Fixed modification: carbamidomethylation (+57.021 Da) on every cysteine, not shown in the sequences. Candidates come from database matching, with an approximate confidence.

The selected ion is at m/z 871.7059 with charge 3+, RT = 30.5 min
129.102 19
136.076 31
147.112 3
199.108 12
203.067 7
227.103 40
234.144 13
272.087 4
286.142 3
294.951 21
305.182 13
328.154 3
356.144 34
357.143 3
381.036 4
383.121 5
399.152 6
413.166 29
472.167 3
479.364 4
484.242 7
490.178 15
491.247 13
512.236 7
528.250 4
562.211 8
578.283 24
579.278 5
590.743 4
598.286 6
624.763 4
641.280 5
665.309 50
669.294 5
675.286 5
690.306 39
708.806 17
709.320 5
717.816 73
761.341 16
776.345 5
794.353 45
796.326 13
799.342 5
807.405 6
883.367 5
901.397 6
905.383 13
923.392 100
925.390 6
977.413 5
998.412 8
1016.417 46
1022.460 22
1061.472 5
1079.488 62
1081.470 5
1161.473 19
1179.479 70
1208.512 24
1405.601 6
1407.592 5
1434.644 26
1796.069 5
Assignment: DSSEAKGPEDYPEEGVEESSGEASK [99%]
Mods: none | Monoisotopic mass: 2612.0886 Da | Error: +2.8 ppm | Share of listed intensity explained: 84% | Source protein: DNA excision repair protein ERCC-6-like (ERCC6L, Q2NKX8) | Residues: 1116-1140 | Precursor neutral mass: 2612.096 Da
Peak annotations:
- y1-H2O, 129.10
- imm. Y, 136.08
- y1, 147.11
- int(PE-CO), 199.11
- b2, 203.07
- int(PE), 227.10
- y2, 234.14
- b3-H2O, 272.09
- int(EGV), 286.14
- y3, 305.18
- int(PEE), 356.14
- int(GPED), 399.15
- int(PEEG), 413.17
- b5-H2O, 472.17
- b5, 490.18
- y5, 491.25
- int(PEEGV), 512.24
- y6, 578.28
- int(PEEGVE), 641.28
- y7, 665.31
- y13++, 669.29
- b7, 675.29
- y14-H2O++, 708.81
- y14++, 717.82
- y8-H2O, 776.35
- y8, 794.35
- b15++, 796.33
- y15++, 799.34
- b9-H2O, 883.37
- b9, 901.40
- y9-H2O, 905.38
- y9, 923.39
- y19++, 998.41
- b10, 1016.42
- y10, 1022.46
- y11-H2O, 1061.47
- y11, 1079.49
- b11-H2O, 1161.47
- b11, 1179.48
- y12, 1208.51
- y14, 1434.64

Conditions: Organism(s): Homo sapiens. Dissociation method: HCD.